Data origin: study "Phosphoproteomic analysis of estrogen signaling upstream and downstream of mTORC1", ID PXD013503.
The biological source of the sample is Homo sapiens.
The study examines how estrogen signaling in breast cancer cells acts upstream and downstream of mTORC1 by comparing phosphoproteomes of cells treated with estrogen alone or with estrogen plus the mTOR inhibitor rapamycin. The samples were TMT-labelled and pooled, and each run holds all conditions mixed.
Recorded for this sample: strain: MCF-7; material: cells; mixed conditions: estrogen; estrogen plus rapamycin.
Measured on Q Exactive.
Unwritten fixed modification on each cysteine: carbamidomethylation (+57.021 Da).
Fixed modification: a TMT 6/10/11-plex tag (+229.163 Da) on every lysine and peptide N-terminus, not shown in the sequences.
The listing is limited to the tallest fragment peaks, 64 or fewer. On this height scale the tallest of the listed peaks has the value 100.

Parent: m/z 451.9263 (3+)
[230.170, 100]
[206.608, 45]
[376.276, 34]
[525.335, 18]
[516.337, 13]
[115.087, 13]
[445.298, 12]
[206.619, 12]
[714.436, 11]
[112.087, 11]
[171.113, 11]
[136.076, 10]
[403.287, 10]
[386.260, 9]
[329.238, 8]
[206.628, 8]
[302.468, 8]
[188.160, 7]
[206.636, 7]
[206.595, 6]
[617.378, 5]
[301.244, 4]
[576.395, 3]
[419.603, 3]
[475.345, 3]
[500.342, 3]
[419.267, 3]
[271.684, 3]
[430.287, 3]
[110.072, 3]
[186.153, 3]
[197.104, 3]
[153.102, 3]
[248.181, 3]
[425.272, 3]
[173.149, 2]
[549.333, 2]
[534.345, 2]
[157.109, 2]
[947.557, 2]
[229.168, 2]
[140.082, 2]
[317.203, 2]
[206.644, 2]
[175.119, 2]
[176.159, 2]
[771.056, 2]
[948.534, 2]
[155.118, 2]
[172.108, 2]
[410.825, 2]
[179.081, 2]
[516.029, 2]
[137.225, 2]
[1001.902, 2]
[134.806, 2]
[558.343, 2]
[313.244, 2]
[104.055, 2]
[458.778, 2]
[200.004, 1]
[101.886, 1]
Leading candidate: VGRPTAS(ph)K 85%; VGRPT(ph)ASK 10%
Molecular formula: C50[13C]8H103N14[15N]2O18P
Theoretical neutral mass: 1352.7583 Da
Precursor error: -0.9 ppm
Intensity explained: 52%
Protein: Nuclear ubiquitous casein and cyclin-dependent kinase substrate 1 (NUCKS1, Q9H1E3)
Location: 189-196
Annotation for the first candidate:
[230.170, 100] "cleaved tag"
[206.608, 45] "none"
[376.276, 34] "y1"
[525.335, 18] "b3-NH3"
[516.337, 13] "y3-H3PO4"
[115.087, 13] "none"
[445.298, 12] "y2-H3PO4"
[206.619, 12] "none"
[714.436, 11] "y5-H3PO4"
[112.087, 11] "immonium R-NH3"
[171.113, 11] "none"
[136.076, 10] "none"
[403.287, 10] "none"
[386.260, 9] "b2"
[329.238, 8] "b1"
[206.628, 8] "none"
[302.468, 8] "none"
[188.160, 7] "none"
[206.636, 7] "none"
[206.595, 6] "none"
[617.378, 5] "y4-H3PO4"
[301.244, 4] "a1"
[576.395, 3] "none"
[419.603, 3] "parent-H3PO4^3+i"
[475.345, 3] "none"
[500.342, 3] "none"
[419.267, 3] "parent-H3PO4^3"
[271.684, 3] "b3^2"
[430.287, 3] "none"
[110.072, 3] "none"
[186.153, 3] "none"
[197.104, 3] "none"
[153.102, 3] "none"
[248.181, 3] "none"
[425.272, 3] "none"
[173.149, 2] "none"
[549.333, 2] "none"
[534.345, 2] "none"
[157.109, 2] "none"
[947.557, 2] "none"
[229.168, 2] "none"
[140.082, 2] "none"
[317.203, 2] "none"
[206.644, 2] "none"
[175.119, 2] "none"
[176.159, 2] "none"
[771.056, 2] "none"
[948.534, 2] "none"
[155.118, 2] "none"
[172.108, 2] "none"
[410.825, 2] "none"
[179.081, 2] "none"
[516.029, 2] "none"
[137.225, 2] "none"
[1001.902, 2] "none"
[134.806, 2] "none"
[558.343, 2] "none"
[313.244, 2] "none"
[104.055, 2] "none"
[458.778, 2] "none"
[200.004, 1] "none"
[101.886, 1] "none"